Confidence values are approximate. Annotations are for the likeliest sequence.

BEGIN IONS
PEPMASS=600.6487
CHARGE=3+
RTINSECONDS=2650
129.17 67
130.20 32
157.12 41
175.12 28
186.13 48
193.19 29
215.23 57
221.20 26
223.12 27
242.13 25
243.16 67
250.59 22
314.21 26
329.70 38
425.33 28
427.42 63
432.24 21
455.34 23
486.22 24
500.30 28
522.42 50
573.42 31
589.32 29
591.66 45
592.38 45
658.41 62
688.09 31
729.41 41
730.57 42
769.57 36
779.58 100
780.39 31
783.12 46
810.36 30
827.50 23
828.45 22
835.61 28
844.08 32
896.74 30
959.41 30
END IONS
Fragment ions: 175.12 is y1 +R; 432.24 is y4 +TGV; 658.41 is y6 +PE; 779.58 is y14++; 844.08 is y15++ +E; 243.16 is b2 +IE; 314.21 is b3 +A; 427.42 is b4 +L; 769.57 is b7 +VKD; 157.12 is y1-H2O; 215.23 is a2
Peptide call: IEALVKDMQNPETGVR - near certain, 99%
Modifications: none
Theoretical neutral mass: 1798.9247 Da
Matched intensity: 35%
Bonds covered: 8 of 15
From protein: Regulator of G-protein signaling 9 (Rgs9, O54828)
Residues: 20-35
Species: Mus musculus
Stretches of unproven order: V5-D7, M8-N10, P11-E12, T13-V15

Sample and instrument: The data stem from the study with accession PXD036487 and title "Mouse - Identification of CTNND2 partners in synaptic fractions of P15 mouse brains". The sample comes from Mus musculus. Sample conditions: strain: Swiss; material: brain synaptic membrane fraction; time: postnatal day 15. The proteins underwent trypsin digestion. Instrument used: Orbitrap Fusion. Fragmentation used: HCD. MS2 resolution: low (0.5 m/z tolerance).